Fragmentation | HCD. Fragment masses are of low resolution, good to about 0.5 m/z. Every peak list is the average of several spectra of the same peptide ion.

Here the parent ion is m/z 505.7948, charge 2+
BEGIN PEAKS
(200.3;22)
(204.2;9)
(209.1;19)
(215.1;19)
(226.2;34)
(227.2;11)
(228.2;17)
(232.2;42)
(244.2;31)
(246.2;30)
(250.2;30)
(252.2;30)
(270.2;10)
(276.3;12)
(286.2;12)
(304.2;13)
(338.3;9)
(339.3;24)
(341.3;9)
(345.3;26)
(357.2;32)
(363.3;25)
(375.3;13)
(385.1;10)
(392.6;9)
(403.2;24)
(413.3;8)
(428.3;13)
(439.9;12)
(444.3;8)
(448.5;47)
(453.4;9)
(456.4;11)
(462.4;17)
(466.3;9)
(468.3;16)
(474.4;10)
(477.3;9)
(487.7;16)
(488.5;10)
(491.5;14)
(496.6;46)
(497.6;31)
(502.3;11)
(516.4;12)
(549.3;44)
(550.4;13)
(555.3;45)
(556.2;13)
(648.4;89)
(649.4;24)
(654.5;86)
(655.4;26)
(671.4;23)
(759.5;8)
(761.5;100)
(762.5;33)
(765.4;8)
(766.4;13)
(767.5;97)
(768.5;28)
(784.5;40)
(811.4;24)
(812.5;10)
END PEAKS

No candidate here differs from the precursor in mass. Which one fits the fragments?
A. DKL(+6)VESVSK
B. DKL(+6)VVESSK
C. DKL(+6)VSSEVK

Pick C, DKL(+6)VSSEVK. Matched b and y ion counts: 8 for A, 8 for B and 10 for C.

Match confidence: very strong
What each peak is: {"226.2": "b2-H2O", "228.2": "y2-H2O", "244.2": "b2", "246.2": "y2", "345.3": "b3-H2O", "363.3": "b3", "375.3": "y3", "444.3": "b4-H2O or y4-H2O", "448.5": "y8 2+", "462.4": "b4 or y4", "496.6": "precursor-H2O 2+", "549.3": "y5", "550.4": "y5 M+1", "648.4": "y6", "649.4": "y6 M+1", "765.4": "b7", "767.5": "y7", "768.5": "y7 M+1"}